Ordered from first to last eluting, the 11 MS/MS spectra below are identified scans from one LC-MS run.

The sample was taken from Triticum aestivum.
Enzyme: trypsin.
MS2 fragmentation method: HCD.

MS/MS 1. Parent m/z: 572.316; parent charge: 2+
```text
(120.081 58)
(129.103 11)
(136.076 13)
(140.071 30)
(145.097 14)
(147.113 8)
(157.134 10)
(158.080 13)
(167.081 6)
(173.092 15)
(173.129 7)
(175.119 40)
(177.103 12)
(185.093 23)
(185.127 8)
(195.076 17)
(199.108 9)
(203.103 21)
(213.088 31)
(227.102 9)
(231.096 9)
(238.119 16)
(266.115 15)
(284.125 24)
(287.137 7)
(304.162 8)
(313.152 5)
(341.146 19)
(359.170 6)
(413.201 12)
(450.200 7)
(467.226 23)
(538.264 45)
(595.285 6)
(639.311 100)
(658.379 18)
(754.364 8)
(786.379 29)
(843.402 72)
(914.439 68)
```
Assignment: LATAEPSVEVK
Match confidence: 0.90
Matched peaks:
| m/z | ion |
|---|---|
| 658.379 | y6 |
| 129.103 | y1-18 |
| 157.134 | a2 |
| 147.113 | y1 |
| 185.127 | b2 |

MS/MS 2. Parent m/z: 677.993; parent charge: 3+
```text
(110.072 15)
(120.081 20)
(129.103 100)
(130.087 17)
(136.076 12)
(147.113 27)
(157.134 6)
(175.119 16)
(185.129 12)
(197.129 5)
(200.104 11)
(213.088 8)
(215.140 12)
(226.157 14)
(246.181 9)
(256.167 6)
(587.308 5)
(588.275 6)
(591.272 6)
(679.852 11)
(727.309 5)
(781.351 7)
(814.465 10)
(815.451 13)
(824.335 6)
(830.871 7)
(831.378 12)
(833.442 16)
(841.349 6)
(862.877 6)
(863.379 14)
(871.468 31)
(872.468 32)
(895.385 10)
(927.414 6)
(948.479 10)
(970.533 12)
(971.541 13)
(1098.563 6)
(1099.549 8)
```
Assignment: EGDKWENPKDPDEVFVK
Match confidence: 0.90
Matched peaks:
| m/z | ion |
|---|---|
| 129.103 | y1-18 |
| 147.113 | y1 |
| 120.081 | imm(F) |
| 130.087 | y1-17 |
| 833.442 | y7 |
| 948.479 | y8 |
| 246.181 | y2 |
| 591.272 | b10-18^2+ |
| 841.349 | b7-18 |
| 587.308 | y10^2+ |
| 197.129 | y3^2+ |
| 727.309 | b6-18 |

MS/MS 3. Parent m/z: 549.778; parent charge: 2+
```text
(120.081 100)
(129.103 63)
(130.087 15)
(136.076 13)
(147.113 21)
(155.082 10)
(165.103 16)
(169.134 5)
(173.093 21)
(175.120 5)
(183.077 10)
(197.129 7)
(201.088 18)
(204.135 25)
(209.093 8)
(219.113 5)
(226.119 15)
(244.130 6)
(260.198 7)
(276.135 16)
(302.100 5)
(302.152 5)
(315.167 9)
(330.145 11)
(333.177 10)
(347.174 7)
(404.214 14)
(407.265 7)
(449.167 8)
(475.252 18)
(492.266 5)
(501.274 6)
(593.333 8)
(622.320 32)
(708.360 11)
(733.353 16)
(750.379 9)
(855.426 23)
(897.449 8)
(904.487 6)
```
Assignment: DKFDGEFLK
Match confidence: 0.99
Matched peaks:
| m/z | ion |
|---|---|
| 120.081 | imm(F) |
| 129.103 | y1-18 |
| 855.426 | y7 |
| 147.113 | y1 |
| 226.119 | b2-18 |
| 130.087 | y1-17 |
| 708.360 | y6 |
| 449.167 | int FDGE |
| 593.333 | y5 |
| 260.198 | y2 |
| 407.265 | y3 |
| 244.130 | b2 |
| 302.100 | int DGE |
| 492.266 | y8^2+ |

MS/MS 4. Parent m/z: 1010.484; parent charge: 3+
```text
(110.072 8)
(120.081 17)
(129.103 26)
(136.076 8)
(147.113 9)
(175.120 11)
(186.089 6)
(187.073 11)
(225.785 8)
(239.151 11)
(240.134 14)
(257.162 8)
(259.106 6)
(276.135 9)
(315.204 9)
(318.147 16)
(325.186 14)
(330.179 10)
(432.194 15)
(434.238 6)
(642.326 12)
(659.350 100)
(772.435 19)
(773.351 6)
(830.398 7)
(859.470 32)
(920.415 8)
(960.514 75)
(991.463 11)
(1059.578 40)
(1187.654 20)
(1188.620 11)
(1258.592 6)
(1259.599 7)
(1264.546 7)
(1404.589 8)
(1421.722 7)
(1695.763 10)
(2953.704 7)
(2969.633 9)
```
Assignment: KQPFDDM[Oxidation]IGTGEGESSFQVTSLPQGTTR
Match confidence: 0.90
Matched peaks:
| m/z | ion |
|---|---|
| 659.350 | y6 |
| 960.514 | y9 |
| 1059.578 | y10 |
| 859.470 | y8 |
| 1187.654 | y11 |
| 772.435 | y7 |
| 120.081 | imm(F) |
| 318.147 | int M[Oxidation]IG |
| 240.134 | b2-17 |
| 642.326 | y6-17 |
| 239.151 | b2-18 |
| 175.120 | y1 |
| 187.073 | int GE |
| 991.463 | b8 |
| 330.179 | y6^2+ |
| 276.135 | int FQ |
| 257.162 | b2 |
| 186.089 | int QG |
| 434.238 | y4 |

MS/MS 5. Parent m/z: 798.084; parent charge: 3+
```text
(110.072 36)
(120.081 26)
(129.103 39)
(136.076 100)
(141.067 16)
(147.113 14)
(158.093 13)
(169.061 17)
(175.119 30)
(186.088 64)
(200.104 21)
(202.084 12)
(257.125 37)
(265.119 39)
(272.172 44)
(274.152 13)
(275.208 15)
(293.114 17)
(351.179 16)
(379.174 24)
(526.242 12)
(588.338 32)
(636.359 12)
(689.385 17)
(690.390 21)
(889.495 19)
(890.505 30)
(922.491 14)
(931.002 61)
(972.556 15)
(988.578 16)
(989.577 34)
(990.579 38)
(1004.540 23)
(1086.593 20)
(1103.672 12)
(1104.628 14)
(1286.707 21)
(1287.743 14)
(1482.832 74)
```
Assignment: ANAQFPGSHPVSLNSENLQLLR
Match confidence: 0.90
Matched peaks:
| m/z | ion |
|---|---|
| 1482.832 | y13 |
| 186.088 | b2 |
| 931.002 | y17^2+ |
| 257.125 | b3 |
| 110.072 | imm(H) |
| 175.119 | y1 |
| 120.081 | imm(F) |
| 379.174 | int PGSH |
| 1004.540 | y18^2+ |
| 1286.707 | y11 |
| 200.104 | int AQ |
| 1086.593 | y9 |
| 169.061 | b2-17 |
| 972.556 | y8 |
| 922.491 | y17-17^2+ |
| 158.093 | a2 |
| 202.084 | int NS |

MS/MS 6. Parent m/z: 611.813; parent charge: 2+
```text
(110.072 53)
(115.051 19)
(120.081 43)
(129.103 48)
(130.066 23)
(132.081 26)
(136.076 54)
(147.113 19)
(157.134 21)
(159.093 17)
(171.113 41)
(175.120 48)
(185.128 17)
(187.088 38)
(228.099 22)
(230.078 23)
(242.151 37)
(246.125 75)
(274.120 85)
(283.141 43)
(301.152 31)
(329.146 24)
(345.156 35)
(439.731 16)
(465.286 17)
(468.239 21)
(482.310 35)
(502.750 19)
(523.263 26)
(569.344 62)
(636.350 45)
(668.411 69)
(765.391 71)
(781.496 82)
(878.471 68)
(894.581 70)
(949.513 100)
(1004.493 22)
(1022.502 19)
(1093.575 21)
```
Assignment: SWALEIANYR
Match confidence: 0.99
Matched peaks:
| m/z | ion |
|---|---|
| 949.513 | y8 |
| 274.120 | b2 |
| 246.125 | a2 |
| 765.391 | y6 |
| 878.471 | y7 |
| 136.076 | imm(Y) |
| 175.120 | y1 |
| 636.350 | y5 |
| 345.156 | b3 |
| 523.263 | y4 |
| 159.093 | imm(W) |

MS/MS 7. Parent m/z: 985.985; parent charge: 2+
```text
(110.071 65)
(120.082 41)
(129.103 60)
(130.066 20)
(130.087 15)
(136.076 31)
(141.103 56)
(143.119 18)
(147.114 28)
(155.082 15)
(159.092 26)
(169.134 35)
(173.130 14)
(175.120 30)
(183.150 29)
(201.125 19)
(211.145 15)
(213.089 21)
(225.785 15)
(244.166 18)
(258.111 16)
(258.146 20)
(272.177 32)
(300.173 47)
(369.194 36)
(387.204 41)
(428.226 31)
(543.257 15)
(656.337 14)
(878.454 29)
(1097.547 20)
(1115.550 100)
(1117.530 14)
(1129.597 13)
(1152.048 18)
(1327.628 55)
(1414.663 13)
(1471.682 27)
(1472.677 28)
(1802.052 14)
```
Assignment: IWSIGSPDPNFTLDGHSK
Match confidence: 0.99
Matched peaks:
| m/z | ion |
|---|---|
| 1115.550 | y10 |
| 110.071 | imm(H) |
| 129.103 | y1-18 |
| 1327.628 | y12 |
| 300.173 | b2 |
| 120.082 | imm(F) |
| 387.204 | b3 |
| 369.194 | b3-18 |
| 272.177 | a2 |
| 428.226 | y4 |
| 1472.677 | y14 isotope |
| 147.114 | y1 |
| 1471.682 | y14 |
| 159.092 | imm(W) |
| 213.089 | int PD |
| 1097.547 | y10-18 |
| 258.146 | int SIG |
| 201.125 | int SI |
| 130.087 | y1-17 |
| 543.257 | y5 |
| 656.337 | y6 |
| 173.130 | int SI-28 |
| 1414.663 | y13 |

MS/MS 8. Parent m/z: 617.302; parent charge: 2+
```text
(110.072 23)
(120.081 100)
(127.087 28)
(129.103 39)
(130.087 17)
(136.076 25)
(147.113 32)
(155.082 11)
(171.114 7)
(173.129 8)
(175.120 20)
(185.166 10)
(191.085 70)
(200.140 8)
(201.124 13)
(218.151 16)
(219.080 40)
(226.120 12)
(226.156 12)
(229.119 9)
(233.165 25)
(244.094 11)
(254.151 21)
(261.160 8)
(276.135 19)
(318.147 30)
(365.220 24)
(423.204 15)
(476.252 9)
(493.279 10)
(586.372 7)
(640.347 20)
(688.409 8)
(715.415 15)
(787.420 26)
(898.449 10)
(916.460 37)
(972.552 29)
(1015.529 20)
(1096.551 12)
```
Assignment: M[Oxidation]AVEFFQFAK
Match confidence: 0.99
Matched peaks:
| m/z | ion |
|---|---|
| 120.081 | imm(F) |
| 191.085 | a2 |
| 219.080 | b2 |
| 129.103 | y1-18 |
| 916.460 | y7 |
| 147.113 | y1 |
| 318.147 | b3 |
| 787.420 | y6 |
| 365.220 | y3 |
| 254.151 | b3-64 |
| 1015.529 | y8 |
| 640.347 | y5 |
| 276.135 | int FQ |
| 130.087 | y1-17 |
| 218.151 | y2 |
| 423.204 | int FFQ |
| 201.124 | y2-17 |
| 155.082 | b2-64 |
| 493.279 | y4 |
| 898.449 | y7-18 |
| 229.119 | int VE |
| 476.252 | y4-17 |
| 200.140 | y2-18 |
| 171.114 | int AV |

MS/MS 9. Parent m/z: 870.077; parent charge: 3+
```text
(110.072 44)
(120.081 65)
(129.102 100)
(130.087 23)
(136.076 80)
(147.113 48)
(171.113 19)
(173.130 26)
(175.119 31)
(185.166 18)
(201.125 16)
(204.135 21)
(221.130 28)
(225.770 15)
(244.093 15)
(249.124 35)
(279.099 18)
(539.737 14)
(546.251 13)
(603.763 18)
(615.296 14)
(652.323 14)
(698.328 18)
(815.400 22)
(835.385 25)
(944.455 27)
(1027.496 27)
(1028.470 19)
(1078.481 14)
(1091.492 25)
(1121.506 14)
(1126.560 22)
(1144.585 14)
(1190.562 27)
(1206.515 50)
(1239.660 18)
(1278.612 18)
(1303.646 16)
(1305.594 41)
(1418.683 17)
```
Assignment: ERDGFVMGEGAGVLVM[Oxidation]ESLEHAMK
Match confidence: 0.90
Matched peaks:
| m/z | ion |
|---|---|
| 129.102 | y1-18 |
| 120.081 | imm(F) |
| 1206.515 | b12 |
| 147.113 | y1 |
| 110.072 | imm(H) |
| 1305.594 | b13 |
| 944.455 | y8 |
| 1190.562 | y10 |
| 1027.496 | y9-64 |
| 173.130 | int SL-28 |
| 1091.492 | y9 |
| 835.385 | b7 |
| 130.087 | y1-17 |
| 815.400 | y7 |
| 1126.560 | y10-64 |
| 603.763 | b12^2+ |
| 1418.683 | b14 |
| 1303.646 | y11 |
| 201.125 | int SL |
| 244.093 | int GEG |
| 539.737 | b10^2+ |
| 615.296 | y5 |
| 1078.481 | b10 |
| 652.323 | y11^2+ |
| 546.251 | y9^2+ |

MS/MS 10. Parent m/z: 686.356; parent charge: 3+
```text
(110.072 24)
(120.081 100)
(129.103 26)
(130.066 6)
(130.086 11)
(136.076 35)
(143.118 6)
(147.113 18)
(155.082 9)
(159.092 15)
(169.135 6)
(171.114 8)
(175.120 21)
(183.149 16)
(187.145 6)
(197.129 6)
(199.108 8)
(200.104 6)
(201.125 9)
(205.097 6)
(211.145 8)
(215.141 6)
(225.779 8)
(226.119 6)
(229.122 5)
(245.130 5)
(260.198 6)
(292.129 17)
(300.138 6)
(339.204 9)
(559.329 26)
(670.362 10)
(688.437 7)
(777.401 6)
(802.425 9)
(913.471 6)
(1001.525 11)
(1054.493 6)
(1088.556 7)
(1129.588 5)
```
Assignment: SGFVEPTPIQAQGWPMALK
Match confidence: 0.90
Matched peaks:
| m/z | ion |
|---|---|
| 120.081 | imm(F) |
| 129.103 | y1-18 |
| 559.329 | y5 |
| 147.113 | y1 |
| 292.129 | b3 |
| 183.149 | int PI-28 |
| 159.092 | imm(W) |
| 130.086 | y1-17 |
| 1001.525 | y9 |
| 670.362 | y12^2+ |
| 802.425 | y7 |
| 339.204 | int PIQ |
| 171.114 | int PT-28 |
| 199.108 | int PT |
| 211.145 | int PI |
| 200.104 | int QA |
| 260.198 | y2 |
| 205.097 | int GF |
| 300.138 | int PMA |
| 1129.588 | y10 |

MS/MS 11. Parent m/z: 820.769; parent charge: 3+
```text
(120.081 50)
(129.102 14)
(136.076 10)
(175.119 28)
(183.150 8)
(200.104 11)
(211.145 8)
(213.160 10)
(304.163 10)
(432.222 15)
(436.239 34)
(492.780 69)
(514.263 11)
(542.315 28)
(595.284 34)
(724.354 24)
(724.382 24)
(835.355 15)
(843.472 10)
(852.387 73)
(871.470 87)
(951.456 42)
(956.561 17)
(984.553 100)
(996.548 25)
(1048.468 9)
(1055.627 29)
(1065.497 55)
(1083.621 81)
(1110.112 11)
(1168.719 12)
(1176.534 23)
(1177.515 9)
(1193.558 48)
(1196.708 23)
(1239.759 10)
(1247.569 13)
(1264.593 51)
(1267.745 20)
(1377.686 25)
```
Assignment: LRDEPLFLVLAQNVQEYQER
Match confidence: 0.99
Matched peaks:
| m/z | ion |
|---|---|
| 984.553 | b8 |
| 871.470 | b7 |
| 1083.621 | b9 |
| 852.387 | y6 |
| 492.780 | b8^2+ |
| 1065.497 | y8 |
| 1264.593 | y10 |
| 120.081 | imm(F) |
| 1193.558 | y9 |
| 951.456 | y7 |
| 436.239 | b7^2+ |
| 595.284 | y4 |
| 1055.627 | a9 |
| 175.119 | y1 |
| 542.315 | b9^2+ |
| 1377.686 | y11 |
| 1196.708 | b10 |
| 1176.534 | y9-17 |
| 1267.745 | b11 |
| 956.561 | a8 |
| 432.222 | y3 |
| 835.355 | y6-17 |
| 1247.569 | y10-17 |
| 1168.719 | a10 |
| 200.104 | int AQ |
| 514.263 | b4 |
| 843.472 | a7 |
| 213.160 | int LV |
| 136.076 | imm(Y) |
| 304.163 | y2 |
| 1048.468 | y8-17 |
| 211.145 | int PL |
| 183.150 | int PL-28 |